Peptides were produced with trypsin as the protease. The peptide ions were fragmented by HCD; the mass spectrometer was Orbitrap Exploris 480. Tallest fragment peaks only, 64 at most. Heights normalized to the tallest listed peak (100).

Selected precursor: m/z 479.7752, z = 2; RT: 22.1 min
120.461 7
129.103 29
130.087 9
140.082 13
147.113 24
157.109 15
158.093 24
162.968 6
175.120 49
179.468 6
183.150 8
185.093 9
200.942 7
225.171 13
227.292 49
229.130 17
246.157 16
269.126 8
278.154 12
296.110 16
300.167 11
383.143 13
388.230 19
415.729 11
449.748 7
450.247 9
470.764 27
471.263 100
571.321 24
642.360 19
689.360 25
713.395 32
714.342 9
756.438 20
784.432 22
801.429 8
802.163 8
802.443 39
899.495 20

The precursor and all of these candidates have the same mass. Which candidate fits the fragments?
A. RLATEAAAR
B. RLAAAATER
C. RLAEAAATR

Answer: A

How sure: 99%
Fragment matches:
  157.109 y1-H2O
  158.093 y1-NH3
  175.120 y1
  229.130 y2-NH3
  246.157 y2
  300.167 y3-NH3
  388.230 y4
  471.263 p-NH3++
  571.321 b5
  642.360 b6
  689.360 y7
  713.395 b7
  756.438 a8
  784.432 b8
  802.443 y8